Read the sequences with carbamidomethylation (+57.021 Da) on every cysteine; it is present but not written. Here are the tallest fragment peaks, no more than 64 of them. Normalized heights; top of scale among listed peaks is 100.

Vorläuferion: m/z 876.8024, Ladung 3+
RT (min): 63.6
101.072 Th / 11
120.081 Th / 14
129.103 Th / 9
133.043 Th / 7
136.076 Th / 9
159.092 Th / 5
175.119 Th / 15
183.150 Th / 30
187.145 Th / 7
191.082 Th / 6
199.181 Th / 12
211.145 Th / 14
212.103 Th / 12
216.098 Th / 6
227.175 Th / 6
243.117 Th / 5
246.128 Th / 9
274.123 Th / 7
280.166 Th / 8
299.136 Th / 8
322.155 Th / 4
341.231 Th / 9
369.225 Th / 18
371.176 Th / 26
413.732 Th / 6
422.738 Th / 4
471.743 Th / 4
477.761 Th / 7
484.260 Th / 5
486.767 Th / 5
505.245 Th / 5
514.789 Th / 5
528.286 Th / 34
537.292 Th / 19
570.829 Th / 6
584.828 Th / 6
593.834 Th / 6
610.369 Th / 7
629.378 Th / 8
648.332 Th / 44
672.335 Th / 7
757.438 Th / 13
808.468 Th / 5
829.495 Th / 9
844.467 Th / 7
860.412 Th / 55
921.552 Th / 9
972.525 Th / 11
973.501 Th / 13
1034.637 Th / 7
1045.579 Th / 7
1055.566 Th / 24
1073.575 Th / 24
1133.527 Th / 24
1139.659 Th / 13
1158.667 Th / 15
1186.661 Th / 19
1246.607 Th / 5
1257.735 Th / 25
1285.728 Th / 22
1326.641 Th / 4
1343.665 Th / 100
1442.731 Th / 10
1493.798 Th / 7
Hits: {"LARPATFSQTIVPICLPDSGLSER": 0.99}
PTMs: only the fixed ones | Chemical formula: C115H190N32O36S | Taxon: Equus caballus | Neutral mass: 2627.385 Da
Matched peaks:
101.072: immonium Q
120.081: immonium F
133.043: immonium C(cam)
175.119: y1
183.150: int(PI-CO)
211.145: int(PI)
216.098: int(SQ)
246.128: int(IC-CO)
274.123: int(IC)
341.231: b3
371.176: int(PIC)
413.732: b8-H2O^2
422.738: b8^2
477.761: b9-H2O^2
484.260: int(PICL)
486.767: b9^2
528.286: b10-H2O^2
537.292: b10^2
584.828: b11-H2O^2
593.834: b11^2
610.369: b6
648.332: y6
672.335: y12^2
757.438: b7
844.467: b8
860.412: y8
972.525: b9
973.501: y9
1045.579: a10
1055.566: b10-H2O
1073.575: b10
1133.527: y10
1158.667: a11
1186.661: b11
1246.607: y11
1257.735: a12
1285.728: b12
1326.641: y12-NH3
1343.665: y12
1442.731: y13

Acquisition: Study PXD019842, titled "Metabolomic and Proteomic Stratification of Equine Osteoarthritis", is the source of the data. Species sampled: Equus caballus. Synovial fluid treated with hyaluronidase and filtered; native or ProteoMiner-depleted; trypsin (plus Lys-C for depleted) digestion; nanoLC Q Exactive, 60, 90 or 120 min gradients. Recorded for this sample: material: synovial fluid; extract: ProteoMiner depleted. Peptides were generated by digestion with trypsin. The spectra were recorded on Q Exactive.